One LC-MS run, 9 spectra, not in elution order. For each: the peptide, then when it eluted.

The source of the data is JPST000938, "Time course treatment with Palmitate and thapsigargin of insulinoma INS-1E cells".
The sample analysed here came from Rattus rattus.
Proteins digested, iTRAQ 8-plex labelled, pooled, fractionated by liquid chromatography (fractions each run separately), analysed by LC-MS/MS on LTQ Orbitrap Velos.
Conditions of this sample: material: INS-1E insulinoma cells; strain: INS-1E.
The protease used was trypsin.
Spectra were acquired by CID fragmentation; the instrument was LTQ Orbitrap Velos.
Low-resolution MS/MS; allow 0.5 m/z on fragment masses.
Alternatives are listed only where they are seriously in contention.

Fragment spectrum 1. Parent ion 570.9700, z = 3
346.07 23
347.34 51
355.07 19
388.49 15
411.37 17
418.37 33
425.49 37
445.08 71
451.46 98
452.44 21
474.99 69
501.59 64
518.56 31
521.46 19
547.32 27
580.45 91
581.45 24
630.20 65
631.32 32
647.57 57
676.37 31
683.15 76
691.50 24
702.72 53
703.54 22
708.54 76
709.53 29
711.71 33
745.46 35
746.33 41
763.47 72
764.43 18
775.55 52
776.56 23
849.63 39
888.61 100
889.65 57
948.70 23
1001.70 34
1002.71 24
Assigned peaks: 347.34 (y3 +GDR), 418.37 (y4 +A), 547.32 (y5 +E), 676.37 (y6 +E), 763.47 (y7 +S), 849.63 (b5), 948.70 (b6 +V), 474.99 (b6++), 518.56 (b7++ +S), 683.15 (b10++ +EEA), 711.71 (b11++ +G), 702.72 (b4 or b11-H2O++), 764.43 (y7 isotope)
Putative peptide: (+304.21)-NLVAFVSEEAGDR
Chance of being right: 99%
Elution time: 55.4 minutes

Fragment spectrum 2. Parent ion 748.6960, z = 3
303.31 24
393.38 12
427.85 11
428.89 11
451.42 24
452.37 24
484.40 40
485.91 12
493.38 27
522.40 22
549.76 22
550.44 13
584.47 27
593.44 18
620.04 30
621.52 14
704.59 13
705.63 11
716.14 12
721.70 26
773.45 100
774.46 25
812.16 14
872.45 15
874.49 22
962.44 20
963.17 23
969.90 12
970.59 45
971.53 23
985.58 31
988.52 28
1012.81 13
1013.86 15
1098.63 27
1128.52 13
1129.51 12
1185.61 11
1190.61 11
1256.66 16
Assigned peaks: 303.31 (y2 +QR), 773.45 (y6), 874.49 (y7 +T), 988.52 (y8 +N), 393.38 (b4++), 872.45 (b5 +S), 985.58 (b6 +L), 1098.63 (b7 +L), 1185.61 (b8 +S), 593.44 (b8++), 1256.66 (b9 +A), 485.91 (y8-H2O++), 1128.52 (y10-H2O), 621.52 (y11-H2O++), 584.47 (b8-H2O++), 620.04 (b9-H2O++), 774.46 (y6 isotope), 1129.51 (y10-H2O isotope)
Putative peptide: (+304.21)-SM(+15.99)VM(+15.99)SLLSANTPEEDQR
Chance of being right: 99%
Elution time: 45.4 minutes

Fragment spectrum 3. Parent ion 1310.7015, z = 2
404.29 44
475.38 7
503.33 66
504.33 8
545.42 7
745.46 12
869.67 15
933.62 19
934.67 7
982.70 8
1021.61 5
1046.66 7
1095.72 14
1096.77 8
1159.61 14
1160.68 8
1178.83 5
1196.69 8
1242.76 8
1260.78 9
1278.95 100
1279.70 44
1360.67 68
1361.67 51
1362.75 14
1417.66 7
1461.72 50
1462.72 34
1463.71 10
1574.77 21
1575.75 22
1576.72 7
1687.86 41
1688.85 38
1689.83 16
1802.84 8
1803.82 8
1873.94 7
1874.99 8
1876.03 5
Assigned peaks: 545.42 (y5), 745.46 (y7 +AE), 1021.61 (y9 +FE), 1360.67 (y12 +PNQ), 1461.72 (y13 +T), 1574.77 (y14 +I), 1687.86 (y15 +I), 1802.84 (y16 +D), 1873.94 (y17 +A), 404.29 (b1 +(+304.21)-V), 503.33 (b2 +V), 933.62 (b6), 1046.66 (b7 +I), 1159.61 (b8 +I), 1260.78 (b9 +T), 1242.76 (b9-H2O), 475.38 (a2), 504.33 (b2 isotope), 934.67 (b6 isotope), 1160.68 (b8 isotope), 1361.67 (y12 isotope), 1462.72 (y13 isotope), 1575.75 (y14 isotope), 1688.85 (y15 isotope), 1803.82 (y16 isotope), 1874.99 (y17 isotope)
Putative peptide: (+304.21)-VVPM(+15.99)ADIITPNQFEAELLSGR
Chance of being right: 99%
Elution time: 62.6 minutes

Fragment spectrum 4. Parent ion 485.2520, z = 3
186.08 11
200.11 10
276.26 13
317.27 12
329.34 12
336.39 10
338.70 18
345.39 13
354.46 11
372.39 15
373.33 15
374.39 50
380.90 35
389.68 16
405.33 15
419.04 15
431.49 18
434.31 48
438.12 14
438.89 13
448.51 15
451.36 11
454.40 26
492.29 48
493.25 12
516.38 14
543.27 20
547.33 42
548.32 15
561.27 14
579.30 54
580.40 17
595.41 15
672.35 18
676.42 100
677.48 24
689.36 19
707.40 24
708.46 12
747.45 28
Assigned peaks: 276.26 (y2 +TR), 405.33 (y3 +E), 492.29 (y4 +S), 579.30 (y5 +S), 707.40 (y6 +Q), 354.46 (y6++), 389.68 (y7++ +A), 454.40 (y8++ +E), 434.31 (b1 +(+304.21)-E), 547.33 (b2 +L), 676.42 (b3 +E), 747.45 (b4 +A), 374.39 (b4++), 380.90 (y7-H2O++), 516.38 (b7-H2O++), 493.25 (y4 isotope), 548.32 (b2 isotope), 580.40 (y5 isotope), 677.48 (b3 isotope), 708.46 (y6 isotope)
Putative peptide: (+304.21)-ELEAQSSETR
Chance of being right: 99%
Elution time: 17.0 minutes

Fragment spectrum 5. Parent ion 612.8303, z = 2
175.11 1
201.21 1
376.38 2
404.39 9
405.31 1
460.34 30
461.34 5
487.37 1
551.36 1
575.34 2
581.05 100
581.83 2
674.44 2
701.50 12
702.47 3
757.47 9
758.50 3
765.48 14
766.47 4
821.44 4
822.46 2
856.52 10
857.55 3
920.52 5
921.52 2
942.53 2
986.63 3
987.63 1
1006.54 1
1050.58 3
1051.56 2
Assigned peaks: 175.11 (y1 +R), 460.34 (y4 +LGD), 674.44 (y6 +VD), 821.44 (y7 +M(+15.99)), 404.39 (b1 +(+304.21)-V), 551.36 (b2 +M(+15.99)), 765.48 (b4 +VD), 1050.58 (b7 +LGD), 376.38 (a1), 405.31 (b1 isotope), 461.34 (y4 isotope), 766.47 (b4 isotope), 822.46 (y7 isotope), 1051.56 (b7 isotope)
Putative peptide: (+304.21)-VM(+15.99)VDLGDR
Chance of being right: 99%
Elution time: 37.2 minutes

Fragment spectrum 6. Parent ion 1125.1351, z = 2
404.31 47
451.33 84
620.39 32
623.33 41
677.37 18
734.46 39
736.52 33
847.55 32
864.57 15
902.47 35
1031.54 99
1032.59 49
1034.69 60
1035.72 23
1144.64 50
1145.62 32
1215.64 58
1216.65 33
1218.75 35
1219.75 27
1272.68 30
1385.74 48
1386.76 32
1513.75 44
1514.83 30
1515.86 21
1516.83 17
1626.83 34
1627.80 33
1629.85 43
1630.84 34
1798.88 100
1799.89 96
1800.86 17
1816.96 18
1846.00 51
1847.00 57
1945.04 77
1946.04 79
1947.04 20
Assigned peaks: 451.33 (y1 +K(+304.21)), 623.33 (y3 +GD), 736.52 (y4 +I), 864.57 (y5 +Q), 1034.69 (y7 +GL), 1218.75 (y9 +IA), 1515.86 (y12 +PAE), 1629.85 (y14 +GG), 1846.00 (y16 +SE), 404.31 (b1 +(+304.21)-V), 620.39 (b3 +SE), 677.37 (b4 +G), 734.46 (b5 +G), 902.47 (b7 +PA), 1031.54 (b8 +E), 1144.64 (b9 +I), 1215.64 (b10 +A), 1272.68 (b11 +G), 1385.74 (b12 +L), 1513.75 (b13 +Q), 1626.83 (b14 +I), 1798.88 (b16 +GD), 1032.59 (b8 isotope), 1035.72 (y7 isotope), 1145.62 (b9 isotope), 1216.65 (b10 isotope), 1219.75 (y9 isotope), 1386.76 (b12 isotope), 1514.83 (b13 isotope), 1516.83 (y12 isotope), 1627.80 (b14 isotope), 1630.84 (y14 isotope), 1799.89 (b16 isotope), 1847.00 (y16 isotope)
Putative peptide: (+304.21)-VSEGGPAEIAGLQIGDK(+304.21)
Chance of being right: 99%
Elution time: 50.6 minutes

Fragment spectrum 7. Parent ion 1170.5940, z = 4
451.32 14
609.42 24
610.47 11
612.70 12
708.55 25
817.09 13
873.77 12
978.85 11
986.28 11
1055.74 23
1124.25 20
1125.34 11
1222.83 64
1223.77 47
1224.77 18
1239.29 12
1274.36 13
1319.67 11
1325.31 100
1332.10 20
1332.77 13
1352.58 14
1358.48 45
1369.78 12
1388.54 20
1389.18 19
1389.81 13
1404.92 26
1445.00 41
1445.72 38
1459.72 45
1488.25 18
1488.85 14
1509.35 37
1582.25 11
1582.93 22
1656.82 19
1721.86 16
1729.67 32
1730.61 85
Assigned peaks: 451.32 (y1 +K(+304.21)), 609.42 (y3 +SA), 708.55 (y4 +V), 978.85 (y7 +GNV), 1222.83 (y9 +PF), 1369.78 (y10 +M(+15.99)), 1730.61 (y27++), 1332.77 (b10), 817.09 (b12++ +YH), 873.77 (b13++ +L), 986.28 (b15++ +PQ), 1124.25 (b17++ +EF), 1274.36 (b20++ +GDQ), 1332.10 (b21++ +D), 1388.54 (b22++ +L), 1445.00 (b23++ +L), 1582.25 (b25++ +QM(+15.99)), 1729.67 (b27++ +FM(+15.99)), 610.47 (y3 isotope), 1223.77 (y9 isotope)
Putative peptide: (+304.21)-EGPEGANLFIYHLPQEFGDQDLLQM(+15.99)FM(+15.99)PFGNVVSAK(+304.21)
Chance of being right: 99%
Elution time: 67.4 minutes

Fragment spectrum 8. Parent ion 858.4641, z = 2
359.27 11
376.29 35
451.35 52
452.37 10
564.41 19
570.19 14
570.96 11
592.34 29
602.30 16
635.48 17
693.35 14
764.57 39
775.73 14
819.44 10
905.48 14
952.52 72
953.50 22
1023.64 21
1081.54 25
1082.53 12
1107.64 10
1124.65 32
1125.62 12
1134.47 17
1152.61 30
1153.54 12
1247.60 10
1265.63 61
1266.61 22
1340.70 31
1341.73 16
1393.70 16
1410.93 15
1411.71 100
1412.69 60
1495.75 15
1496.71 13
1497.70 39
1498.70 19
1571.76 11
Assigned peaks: 451.35 (y1 +K(+304.21)), 635.48 (y3 +AI), 764.57 (y4 +E), 1023.64 (y7 +GSD), 1124.65 (y8 +T), 1340.70 (y10 +SE), 376.29 (b1 +(+304.21)-A), 592.34 (b3 +SE), 693.35 (b4 +T), 952.52 (b7 +GSD), 1081.54 (b8 +E), 1152.61 (b9 +A), 1265.63 (b10 +I), 1107.64 (y8-NH3), 819.44 (b6-H2O), 1134.47 (b9-H2O), 1247.60 (b10-H2O), 564.41 (y2 or a3), 452.37 (y1 isotope), 953.50 (b7 isotope), 1082.53 (b8 isotope), 1125.62 (y8 isotope), 1153.54 (b9 isotope), 1266.61 (b10 isotope), 1341.73 (y10 isotope)
Putative peptide: (+304.21)-ASETGSDEAIK(+304.21)
Chance of being right: 99%
Elution time: 19.5 minutes

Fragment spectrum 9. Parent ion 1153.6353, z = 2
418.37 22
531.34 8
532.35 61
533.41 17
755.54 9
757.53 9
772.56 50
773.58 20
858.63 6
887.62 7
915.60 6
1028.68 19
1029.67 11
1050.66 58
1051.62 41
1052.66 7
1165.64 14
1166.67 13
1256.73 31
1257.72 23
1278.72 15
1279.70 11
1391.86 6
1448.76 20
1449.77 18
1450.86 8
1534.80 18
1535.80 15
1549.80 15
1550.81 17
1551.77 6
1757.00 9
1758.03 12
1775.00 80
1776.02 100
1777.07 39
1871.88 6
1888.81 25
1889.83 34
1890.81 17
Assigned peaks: 531.34 (y5), 772.56 (y7 +QL), 1050.66 (y9 +YD), 1165.64 (y10 +D), 1278.72 (y11 +I), 1448.76 (y13 +GL), 1549.80 (y14 +T), 1775.00 (y16 +PQ), 418.37 (b1 +(+304.21)-L), 532.35 (b2 +N), 757.53 (b4 +PQ), 858.63 (b5 +T), 915.60 (b6 +G), 1028.68 (b7 +L), 1256.73 (b9 +ID), 1534.80 (b11 +YD), 1776.02 (b13 +QL), 755.54 (y7-NH3), 1757.00 (y16-H2O), 1871.88 (y17-NH3), 1758.03 (b13-H2O), 533.41 (b2 isotope), 773.58 (y7 isotope), 1029.67 (b7 isotope), 1051.62 (y9 isotope), 1257.72 (b9 isotope), 1279.70 (y11 isotope), 1449.77 (y13 isotope), 1535.80 (b11 isotope), 1550.81 (y14 isotope), 1777.07 (b13 isotope)
Putative peptide: (+304.21)-LNPQTGLIDYDQLALTAR
Chance of being right: 99%
Elution time: 56.9 minutes